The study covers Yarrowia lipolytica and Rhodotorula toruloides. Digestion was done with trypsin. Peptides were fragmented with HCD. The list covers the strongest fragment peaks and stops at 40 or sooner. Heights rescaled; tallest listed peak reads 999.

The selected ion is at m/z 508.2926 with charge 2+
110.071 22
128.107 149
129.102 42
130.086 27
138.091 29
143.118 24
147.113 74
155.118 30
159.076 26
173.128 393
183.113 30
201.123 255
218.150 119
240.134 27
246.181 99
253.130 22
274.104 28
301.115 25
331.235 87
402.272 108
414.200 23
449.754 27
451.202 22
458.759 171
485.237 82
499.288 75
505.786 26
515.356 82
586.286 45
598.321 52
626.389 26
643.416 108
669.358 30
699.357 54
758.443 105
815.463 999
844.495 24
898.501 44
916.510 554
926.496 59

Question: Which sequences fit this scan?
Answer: VTGDQLAIAK - 0.99

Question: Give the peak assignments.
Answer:
147.113 → y1
218.150 → y2
331.235 → y3
402.272 → y4
515.356 → y5
643.416 → y6
758.443 → y7
815.463 → y8
916.510 → y9
458.759 → y9 2+
201.123 → b2
129.102 → y1-H2O
130.086 → y1-NH3
626.389 → y6-NH3
898.501 → y9-H2O
449.754 → y9-H2O 2+
183.113 → b2-H2O
240.134 → b3-H2O
173.128 → a2
499.288 → precursor-H2O 2+
159.076 → int. TG
274.104 → int. TGD
301.115 → int. GDQ
414.200 → int. GDQL

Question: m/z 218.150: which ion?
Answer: You are looking at y2 at m/z 218.150, which corresponds to the last 2 residues (AK), charge 1+.

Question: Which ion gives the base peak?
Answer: The ion y8 gives the peak at m/z 815.463; it corresponds to the last 8 residues (GDQLAIAK), charge 1+.